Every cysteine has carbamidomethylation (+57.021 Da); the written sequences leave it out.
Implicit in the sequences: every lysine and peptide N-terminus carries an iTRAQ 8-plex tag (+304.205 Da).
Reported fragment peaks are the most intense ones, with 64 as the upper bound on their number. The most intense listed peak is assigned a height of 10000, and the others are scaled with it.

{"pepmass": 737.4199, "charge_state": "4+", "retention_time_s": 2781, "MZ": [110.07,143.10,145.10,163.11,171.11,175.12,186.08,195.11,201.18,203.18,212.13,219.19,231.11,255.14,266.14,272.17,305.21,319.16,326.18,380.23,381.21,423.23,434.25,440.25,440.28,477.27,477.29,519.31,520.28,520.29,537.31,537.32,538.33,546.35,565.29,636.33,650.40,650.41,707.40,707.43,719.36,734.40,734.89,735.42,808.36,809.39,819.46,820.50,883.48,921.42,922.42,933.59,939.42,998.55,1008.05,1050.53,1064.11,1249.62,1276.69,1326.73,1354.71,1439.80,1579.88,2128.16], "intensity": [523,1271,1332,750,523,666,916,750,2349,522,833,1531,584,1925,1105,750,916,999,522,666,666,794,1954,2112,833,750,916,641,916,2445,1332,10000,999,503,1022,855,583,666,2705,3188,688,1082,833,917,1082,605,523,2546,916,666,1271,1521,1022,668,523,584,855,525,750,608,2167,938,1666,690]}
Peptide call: EMAGDNKLLGQFTLIGIPPAPR
Estimated confidence: near certain
Next best: none
Elemental formula: C119[13C]14H220N34[15N]2O36S; Theoretical neutral mass: 2945.6622 Da; Intensity explained: 55%; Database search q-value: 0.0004; Protein match: Stress-70 protein, mitochondrial (Hspa9, P38647); Residues: 492-513; Organism: Mus musculus; Order not fixed by the main ion series: G4-N6, L9-G10, F12-T13, P19-A20
Identified fragments: 537.32 is y5; 707.43 is y7; 820.50 is y8; 520.29 is y5-17; 1354.71 is b7; 440.25 is y4; 434.25 is b1; 255.14 is y2-17; 933.59 is y9; 537.31 is a2; 922.42 is b6; 734.40 is b8^2+; 565.29 is b2; 186.08 is internal-GQ; 883.48 is b11^2+; 636.33 is b3; 1064.11 is b14^2+; 423.23 is y4-17; 195.11 is internal-PP; 272.17 is y2; 998.55 is b13-18^2+; 175.12 is y1; 1326.73 is a7; 650.40 is y6; 819.46 is b10^2+; 326.18 is y3-17

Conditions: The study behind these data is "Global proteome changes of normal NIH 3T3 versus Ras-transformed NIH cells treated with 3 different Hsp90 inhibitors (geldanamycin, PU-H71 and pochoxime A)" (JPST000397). Sample species: Mus musculus. The sample: material: cultured fibroblast cells; time: 24 h treatment; medium: DMEM with 10% fetal bovine serum; mixed in run: normal NIH-3T3 and Ras-transformed NIH-3T3 cells treated with vehicle (DMSO), geldanamycin, PU-H71 or pochoxime A. The digestion used trypsin. Tandem mass spectra were obtained on TripleTOF 5600.